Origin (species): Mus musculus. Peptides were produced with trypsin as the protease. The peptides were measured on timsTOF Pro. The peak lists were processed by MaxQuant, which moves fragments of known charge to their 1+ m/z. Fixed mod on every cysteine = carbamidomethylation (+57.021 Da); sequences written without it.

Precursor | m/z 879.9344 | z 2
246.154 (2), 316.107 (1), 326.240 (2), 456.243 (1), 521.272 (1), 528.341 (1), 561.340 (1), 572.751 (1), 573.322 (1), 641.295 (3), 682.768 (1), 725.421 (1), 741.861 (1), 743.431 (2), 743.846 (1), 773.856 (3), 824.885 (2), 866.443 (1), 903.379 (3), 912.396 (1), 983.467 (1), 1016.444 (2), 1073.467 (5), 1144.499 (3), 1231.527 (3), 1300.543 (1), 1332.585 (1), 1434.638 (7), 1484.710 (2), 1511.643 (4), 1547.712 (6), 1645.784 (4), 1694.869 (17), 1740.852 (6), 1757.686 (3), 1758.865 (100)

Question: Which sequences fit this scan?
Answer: IVLTTSAGIM(ox)DHEEAR - 99%

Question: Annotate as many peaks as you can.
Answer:
| m/z | ion |
|---|---|
| 246.154 | y2+ |
| 326.240 | b3+ |
| 528.341 | b5+ |
| 572.751 | y10++ |
| 641.295 | y5+ |
| 725.421 | b8-H2O+ |
| 741.861 | y14-CH4SO++ |
| 743.431 | b8+ |
| 773.856 | y14++ |
| 903.379 | y7+ |
| 1016.444 | y8+ |
| 1073.467 | y9+ |
| 1144.499 | y10+ |
| 1231.527 | y11+ |
| 1332.585 | y12+ |
| 1645.784 | y15+ |
| 1758.865 | parent+ |

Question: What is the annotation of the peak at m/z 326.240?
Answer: m/z: 326.240 | Ion: b3+ | Description: the first 3 residues (IVL), charge 1+

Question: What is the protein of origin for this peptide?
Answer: Small ribosomal subunit protein uS8 (Rps15a, P62245), residues 102 to 117.

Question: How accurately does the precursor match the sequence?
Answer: From the calculated m/z, 879.9382, an error of -4.3 ppm follows.

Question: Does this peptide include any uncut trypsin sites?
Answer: Zero missed sites.